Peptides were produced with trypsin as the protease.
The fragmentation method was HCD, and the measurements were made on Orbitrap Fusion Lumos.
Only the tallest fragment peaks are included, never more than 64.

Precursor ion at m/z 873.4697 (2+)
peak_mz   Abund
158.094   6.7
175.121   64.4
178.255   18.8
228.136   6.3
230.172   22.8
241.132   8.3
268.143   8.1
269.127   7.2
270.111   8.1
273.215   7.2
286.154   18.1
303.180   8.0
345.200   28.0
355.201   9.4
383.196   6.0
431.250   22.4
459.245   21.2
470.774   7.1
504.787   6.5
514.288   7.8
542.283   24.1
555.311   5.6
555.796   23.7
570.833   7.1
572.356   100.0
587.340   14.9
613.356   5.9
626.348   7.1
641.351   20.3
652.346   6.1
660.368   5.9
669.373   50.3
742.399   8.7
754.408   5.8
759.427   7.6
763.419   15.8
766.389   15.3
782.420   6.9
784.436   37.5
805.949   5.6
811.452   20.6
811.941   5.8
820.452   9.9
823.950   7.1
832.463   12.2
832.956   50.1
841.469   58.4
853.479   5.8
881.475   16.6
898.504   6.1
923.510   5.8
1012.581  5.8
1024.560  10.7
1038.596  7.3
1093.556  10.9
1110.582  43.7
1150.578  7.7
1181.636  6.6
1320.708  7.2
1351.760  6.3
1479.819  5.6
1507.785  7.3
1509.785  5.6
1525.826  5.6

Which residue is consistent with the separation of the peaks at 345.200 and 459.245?
Gap 114.045: asparagine (N), residue mass 114.043.

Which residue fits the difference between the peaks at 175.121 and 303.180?
The two peaks differ by 128.059; this matches glutamine (Q), residue mass 128.059.

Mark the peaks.
| m/z | ion |
|---|---|
| 175.121 | y1 +R |
| 303.180 | y2 +Q |
| 572.356 | y5 +GLV |
| 784.436 | y7 +PD |
| 470.774 | y8++ +R |
| 570.833 | y10++ +VT |
| 345.200 | b1 +[+229.1629]-D |
| 459.245 | b2 +N |
| 158.094 | y1-NH3 |
| 286.154 | y2-NH3 |
| 669.373 | y6-H2O |
| 923.510 | y8-NH3 |
| 1024.560 | y9-NH3 |
| 542.283 | b3-CH4SO |
| 641.351 | b4-CH4SO |
| 742.399 | b5-CH4SO |
| 898.504 | b6-CH4SO |
| 1110.582 | b8-CH4SO |
| 431.250 | a2 |
| 841.469 | precursor-CH4SO++ |
| 270.111 | int PDG |
| 383.196 | int PDGL |
| 230.172 | intact tag |

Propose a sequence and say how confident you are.
[+229.1629]-DNM[+15.9949]VTRPDGLVQR
Chance of being right: 99%